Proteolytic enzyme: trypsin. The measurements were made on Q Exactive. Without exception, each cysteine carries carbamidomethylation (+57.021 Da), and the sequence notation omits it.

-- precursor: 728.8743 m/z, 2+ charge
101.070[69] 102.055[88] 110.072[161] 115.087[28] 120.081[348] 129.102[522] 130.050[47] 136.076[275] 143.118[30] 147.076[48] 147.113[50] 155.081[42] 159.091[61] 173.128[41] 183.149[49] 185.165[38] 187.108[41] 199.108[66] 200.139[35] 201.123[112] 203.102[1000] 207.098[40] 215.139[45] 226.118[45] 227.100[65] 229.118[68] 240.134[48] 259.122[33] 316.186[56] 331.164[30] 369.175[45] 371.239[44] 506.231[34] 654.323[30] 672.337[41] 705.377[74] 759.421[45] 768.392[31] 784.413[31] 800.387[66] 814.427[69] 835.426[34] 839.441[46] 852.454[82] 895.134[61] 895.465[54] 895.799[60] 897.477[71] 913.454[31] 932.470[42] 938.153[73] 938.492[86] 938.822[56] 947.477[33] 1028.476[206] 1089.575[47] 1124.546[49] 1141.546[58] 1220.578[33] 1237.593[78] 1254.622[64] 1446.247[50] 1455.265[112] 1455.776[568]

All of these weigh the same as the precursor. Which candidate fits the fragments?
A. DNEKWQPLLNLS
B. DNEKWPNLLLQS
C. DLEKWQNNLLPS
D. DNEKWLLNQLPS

C, which is DLEKWQNNLLPS. Matched b and y ions by option: 0 for A, 0 for B, 7 for C and 3 for D.

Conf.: 99%
Fragment ions:
m/z 203.10: y2
m/z 316.19: y3
m/z 229.12: b2
m/z 672.34: b5
m/z 800.39: b6
m/z 1028.48: b8
m/z 1141.55: b9
m/z 768.39: y7-NH3
m/z 654.32: b5-H2O
m/z 506.23: b8-NH3 2+
m/z 1124.55: b9-NH3
m/z 201.12: a2
m/z 101.07: Imm-Q
m/z 102.06: Imm-E
m/z 159.09: Imm-W